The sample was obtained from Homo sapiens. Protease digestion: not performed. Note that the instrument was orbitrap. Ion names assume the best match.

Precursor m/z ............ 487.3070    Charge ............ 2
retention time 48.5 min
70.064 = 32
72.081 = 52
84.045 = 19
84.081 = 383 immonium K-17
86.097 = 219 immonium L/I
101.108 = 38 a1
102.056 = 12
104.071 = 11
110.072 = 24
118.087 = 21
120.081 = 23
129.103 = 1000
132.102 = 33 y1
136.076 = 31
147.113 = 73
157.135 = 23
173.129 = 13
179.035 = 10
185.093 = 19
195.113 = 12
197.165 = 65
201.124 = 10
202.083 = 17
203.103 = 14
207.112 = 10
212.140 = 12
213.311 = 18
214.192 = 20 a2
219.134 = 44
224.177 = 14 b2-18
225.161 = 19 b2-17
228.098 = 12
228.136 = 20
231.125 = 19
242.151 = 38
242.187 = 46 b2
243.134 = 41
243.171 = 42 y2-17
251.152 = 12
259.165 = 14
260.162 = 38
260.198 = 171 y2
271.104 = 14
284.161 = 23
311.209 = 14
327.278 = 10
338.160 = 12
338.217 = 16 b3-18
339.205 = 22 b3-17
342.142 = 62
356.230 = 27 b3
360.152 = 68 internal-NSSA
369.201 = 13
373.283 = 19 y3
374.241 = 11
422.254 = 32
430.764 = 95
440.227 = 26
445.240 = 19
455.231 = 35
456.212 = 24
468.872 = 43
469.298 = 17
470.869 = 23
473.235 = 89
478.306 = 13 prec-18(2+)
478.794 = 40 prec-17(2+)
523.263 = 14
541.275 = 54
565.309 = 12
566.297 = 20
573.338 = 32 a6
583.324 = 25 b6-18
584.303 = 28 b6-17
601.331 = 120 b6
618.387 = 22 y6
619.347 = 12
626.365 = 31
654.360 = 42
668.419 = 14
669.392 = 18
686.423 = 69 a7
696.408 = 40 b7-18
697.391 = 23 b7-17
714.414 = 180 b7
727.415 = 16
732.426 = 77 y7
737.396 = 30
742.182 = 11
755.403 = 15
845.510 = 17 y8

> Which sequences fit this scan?
KINSSAIKL (secure, 99%)

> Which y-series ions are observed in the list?
y1, y2, y3, y6, y7 and y8.

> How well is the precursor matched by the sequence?
Referenced to the computed m/z of 487.3057, the error is +2.7 ppm.

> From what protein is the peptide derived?
Menin (MEN1, O00255), residues 569 to 577.

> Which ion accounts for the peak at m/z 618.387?
The m/z 618.387 peak is y6, meaning the last 6 residues (SSAIKL), charge 1+.